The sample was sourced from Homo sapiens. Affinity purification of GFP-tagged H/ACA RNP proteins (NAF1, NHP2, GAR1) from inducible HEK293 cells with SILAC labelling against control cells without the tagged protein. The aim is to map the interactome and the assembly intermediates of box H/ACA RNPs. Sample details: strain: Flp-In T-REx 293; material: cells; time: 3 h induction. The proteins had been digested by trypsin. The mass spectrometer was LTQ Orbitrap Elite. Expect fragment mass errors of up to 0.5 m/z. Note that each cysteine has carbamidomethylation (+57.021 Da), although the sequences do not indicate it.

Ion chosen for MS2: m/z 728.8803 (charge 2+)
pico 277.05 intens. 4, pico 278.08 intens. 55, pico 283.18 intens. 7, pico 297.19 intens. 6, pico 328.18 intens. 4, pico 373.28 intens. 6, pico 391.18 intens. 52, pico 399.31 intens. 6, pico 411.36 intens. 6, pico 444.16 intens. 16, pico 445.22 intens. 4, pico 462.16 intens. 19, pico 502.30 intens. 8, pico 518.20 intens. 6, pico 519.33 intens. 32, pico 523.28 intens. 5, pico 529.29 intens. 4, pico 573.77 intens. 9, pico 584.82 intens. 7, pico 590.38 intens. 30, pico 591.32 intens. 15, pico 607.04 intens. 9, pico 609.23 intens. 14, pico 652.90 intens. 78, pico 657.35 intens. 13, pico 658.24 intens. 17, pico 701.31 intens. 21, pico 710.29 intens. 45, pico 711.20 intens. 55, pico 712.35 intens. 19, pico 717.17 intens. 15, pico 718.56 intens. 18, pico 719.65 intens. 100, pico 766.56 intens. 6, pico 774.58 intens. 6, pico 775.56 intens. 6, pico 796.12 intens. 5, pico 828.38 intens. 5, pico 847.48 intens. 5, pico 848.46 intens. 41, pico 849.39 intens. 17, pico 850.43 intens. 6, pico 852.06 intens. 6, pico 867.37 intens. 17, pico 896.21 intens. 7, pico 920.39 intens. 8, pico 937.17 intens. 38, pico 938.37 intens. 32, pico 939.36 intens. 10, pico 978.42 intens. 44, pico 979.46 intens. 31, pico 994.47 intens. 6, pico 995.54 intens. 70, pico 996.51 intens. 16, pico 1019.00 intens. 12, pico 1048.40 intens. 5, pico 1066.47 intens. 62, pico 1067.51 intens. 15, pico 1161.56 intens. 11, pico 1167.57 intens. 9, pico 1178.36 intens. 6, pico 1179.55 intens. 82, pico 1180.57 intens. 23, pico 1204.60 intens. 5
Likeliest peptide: AAFTAFEEAQLPR(+6.02) (0.99)
Theoretical neutral mass: 1455.7454 Da
Bond coverage: 6 of 12
From protein: Coiled-coil domain-containing protein 124 (CCDC124, Q96CT7)
Measured neutral mass: 1455.746 Da
Order taken from the database: A1-F3, T4-A5, Q10-L11, P12-R13
What each peak is: {"278.08": "y(2)", "391.18": "b(4) or y(3)", "444.16": "b(5)-H2O", "462.16": "b(5)", "502.30": "y(4)-NH3", "519.33": "y(4)", "590.38": "y(5)", "609.23": "b(6)", "701.31": "y(6)-H2O", "719.65": "parent-H2O^2+", "848.46": "y(7)", "867.37": "b(8)", "920.39": "b(9)-H2O", "995.54": "y(8)", "996.51": "y(8) M+1", "1066.47": "y(9) or b(10)", "1161.56": "b(11)-H2O", "1167.57": "y(10)", "1179.55": "b(11)", "1180.57": "b(11) M+1"}